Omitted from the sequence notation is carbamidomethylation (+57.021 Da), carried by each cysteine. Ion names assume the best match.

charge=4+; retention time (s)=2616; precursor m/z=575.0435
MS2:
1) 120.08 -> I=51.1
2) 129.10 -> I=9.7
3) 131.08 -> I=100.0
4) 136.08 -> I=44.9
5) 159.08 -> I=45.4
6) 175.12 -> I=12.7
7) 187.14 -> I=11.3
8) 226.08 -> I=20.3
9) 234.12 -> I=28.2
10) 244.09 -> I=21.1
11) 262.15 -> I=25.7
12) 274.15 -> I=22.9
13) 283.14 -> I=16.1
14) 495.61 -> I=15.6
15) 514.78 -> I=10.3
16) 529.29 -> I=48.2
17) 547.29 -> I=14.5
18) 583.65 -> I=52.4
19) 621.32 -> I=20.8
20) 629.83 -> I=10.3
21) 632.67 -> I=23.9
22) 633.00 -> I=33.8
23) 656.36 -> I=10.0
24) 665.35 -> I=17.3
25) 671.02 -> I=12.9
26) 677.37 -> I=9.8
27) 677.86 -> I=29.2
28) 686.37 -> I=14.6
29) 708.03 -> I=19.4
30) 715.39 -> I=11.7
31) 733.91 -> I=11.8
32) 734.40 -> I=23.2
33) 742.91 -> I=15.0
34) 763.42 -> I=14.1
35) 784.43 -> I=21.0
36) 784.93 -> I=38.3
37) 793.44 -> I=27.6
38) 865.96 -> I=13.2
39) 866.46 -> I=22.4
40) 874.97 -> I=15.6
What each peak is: 175.12 y1, 262.15 y2, 547.29 y4, 274.15 y4++, 514.78 y8++, 629.83 y10++, 686.37 y11++, 742.91 y12++, 495.61 y12+++, 793.44 y13++, 529.29 y13+++, 874.97 y14++, 583.65 y14+++, 632.67 y15+++, 159.08 b2, 621.32 y10-NH3++, 677.37 y11-H2O++, 677.86 y11-NH3++, 733.91 y12-H2O++, 734.40 y12-NH3++, 784.43 y13-H2O++, 784.93 y13-NH3++, 865.96 y14-H2O++, 866.46 y14-NH3++, 131.08 a2, 226.08 internal EN-H2O, 244.09 internal EN, 120.08 imm. F, 136.08 imm. Y, 633.00 y15+++ isotope
Ranked matches:
1) SAENFYTLLTERPLDRESR (secure)
Modified residues: none
Molecular formula: C99H157N29O34
Calculated monoisotopic mass: 2296.1448 Da
Error: +0.1 ppm
Share of listed intensity explained: 84%
Precursor neutral mass: 2296.145 Da
Residues whose order the peaks leave open: S1-A2, E3-N4, T10-E11, R12-D15, R16-E17

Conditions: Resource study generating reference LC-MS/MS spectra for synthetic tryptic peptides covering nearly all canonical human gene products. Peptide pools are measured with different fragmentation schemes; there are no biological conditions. The sample: run type: standard. Fragmented by HCD. Origin: chemical peptide synthesis.